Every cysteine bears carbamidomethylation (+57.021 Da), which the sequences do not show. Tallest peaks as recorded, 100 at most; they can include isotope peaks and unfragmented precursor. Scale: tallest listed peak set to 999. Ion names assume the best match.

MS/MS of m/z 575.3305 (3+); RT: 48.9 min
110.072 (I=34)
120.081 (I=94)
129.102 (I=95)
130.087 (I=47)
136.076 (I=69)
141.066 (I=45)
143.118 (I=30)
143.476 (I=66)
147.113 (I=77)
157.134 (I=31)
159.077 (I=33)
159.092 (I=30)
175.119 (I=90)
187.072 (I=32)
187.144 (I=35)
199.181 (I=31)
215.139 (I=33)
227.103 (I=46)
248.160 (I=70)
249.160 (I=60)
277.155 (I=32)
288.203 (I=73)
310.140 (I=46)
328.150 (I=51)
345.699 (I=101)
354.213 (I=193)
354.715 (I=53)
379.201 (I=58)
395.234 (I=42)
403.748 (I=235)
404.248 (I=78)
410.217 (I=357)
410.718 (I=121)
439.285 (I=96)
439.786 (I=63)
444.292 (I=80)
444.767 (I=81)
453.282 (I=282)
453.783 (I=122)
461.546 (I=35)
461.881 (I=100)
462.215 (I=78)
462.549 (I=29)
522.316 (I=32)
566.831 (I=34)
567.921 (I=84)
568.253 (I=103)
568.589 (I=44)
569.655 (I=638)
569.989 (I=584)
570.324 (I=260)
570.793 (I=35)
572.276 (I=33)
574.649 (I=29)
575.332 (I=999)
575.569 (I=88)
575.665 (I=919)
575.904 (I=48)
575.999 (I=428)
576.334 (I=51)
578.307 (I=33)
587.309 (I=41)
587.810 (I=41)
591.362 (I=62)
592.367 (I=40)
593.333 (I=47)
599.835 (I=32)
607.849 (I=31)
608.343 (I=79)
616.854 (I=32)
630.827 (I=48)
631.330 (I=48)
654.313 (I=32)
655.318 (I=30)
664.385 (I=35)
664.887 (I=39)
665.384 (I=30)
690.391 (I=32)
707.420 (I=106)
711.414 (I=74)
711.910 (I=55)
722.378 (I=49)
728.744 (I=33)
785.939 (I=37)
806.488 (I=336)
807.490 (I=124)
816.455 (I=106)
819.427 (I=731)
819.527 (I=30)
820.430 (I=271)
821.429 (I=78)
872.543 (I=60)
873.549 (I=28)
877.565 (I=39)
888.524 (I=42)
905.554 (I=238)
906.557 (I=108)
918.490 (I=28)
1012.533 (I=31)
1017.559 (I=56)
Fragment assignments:
129.102,y1-H2O
130.087,y1-NH3
147.113,y1
159.077,int(AD-CO)
187.072,int(AD)
187.144,int(TI-CO)
215.139,int(TI)
227.103,int(PE)
248.160,y2
310.140,int(PET-H2O)
328.150,int(PET)
345.699,b6-NH3²⁺
354.213,b6²⁺
354.715,b6²⁺ iso1
379.201,y3
395.234,b7-NH3²⁺
403.748,b7²⁺
404.248,b7²⁺ iso1
410.217,y7²⁺
410.718,y7²⁺ iso1
444.767,b8-NH3²⁺
453.282,b8²⁺
453.783,b8²⁺ iso1
569.655,prec-NH3³⁺
569.989,prec-NH3³⁺ iso1
570.324,prec-NH3³⁺ iso2
572.276,int(PETIM)
575.332,prec³⁺
575.665,prec³⁺ iso1
575.999,prec³⁺ iso2
576.334,prec³⁺ iso3
593.333,y5
607.849,b11-H2O²⁺
608.343,b11-NH3²⁺
616.854,b11²⁺
664.385,b12-H2O²⁺
664.887,b12-NH3²⁺
665.384,b12-NH3²⁺ iso1
690.391,b6-NH3
707.420,b6
722.378,y6
806.488,b7
807.490,b7 iso1
819.427,y7
820.430,y7 iso1
821.429,y7 iso2
877.565,a8
888.524,b8-NH3
905.554,b8
906.557,b8 iso1
918.490,y8
1017.559,y9
Peptide call: (+26)-KIRPADVVPETIMTK [45%]; or anything else [55%]

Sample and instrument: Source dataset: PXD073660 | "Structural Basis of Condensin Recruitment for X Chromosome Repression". Taxonomy: Caenorhabditis elegans. Recorded for this sample: treatment: BS3 cross-linking; dose: 0.5 mM BS3; extract: in-gel trypsin digest of cross-linked bands. Digested with trypsin. The mass spectrometer used for acquisition was Orbitrap Ascend.